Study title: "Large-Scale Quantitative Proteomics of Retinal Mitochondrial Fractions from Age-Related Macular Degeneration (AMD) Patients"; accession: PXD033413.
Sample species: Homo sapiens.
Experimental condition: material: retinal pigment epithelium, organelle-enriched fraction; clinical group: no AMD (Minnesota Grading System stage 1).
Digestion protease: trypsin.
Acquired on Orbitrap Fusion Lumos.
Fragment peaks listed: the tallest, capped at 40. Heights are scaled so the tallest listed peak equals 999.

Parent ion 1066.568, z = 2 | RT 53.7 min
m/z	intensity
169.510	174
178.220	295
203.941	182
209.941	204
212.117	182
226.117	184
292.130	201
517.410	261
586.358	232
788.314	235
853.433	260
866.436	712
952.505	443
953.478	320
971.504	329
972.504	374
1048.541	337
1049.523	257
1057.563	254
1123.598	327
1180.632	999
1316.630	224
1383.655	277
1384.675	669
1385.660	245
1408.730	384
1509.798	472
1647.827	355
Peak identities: 853.43 = b8; 952.51 = b9; 1057.56 = p-H2O 2+; 1123.60 = y11; 1180.63 = y12; 1408.73 = y14; 1509.80 = y15
Sequence: ITTVAHTEVGPGPESSPVVVR (strong)
Molecular formula: C93H154N26O31
Monoisotopic mass: 2131.1273 Da
Matched intensity: 33%
Backbone bonds with an ion: 5 of 20
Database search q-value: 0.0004
Source protein: Receptor-type tyrosine-protein phosphatase S (PTPRS, Q13332)
Species: Homo sapiens
Observed mass: 2131.121 Da
Residues whose order the peaks leave open: I1-H6, P11-R21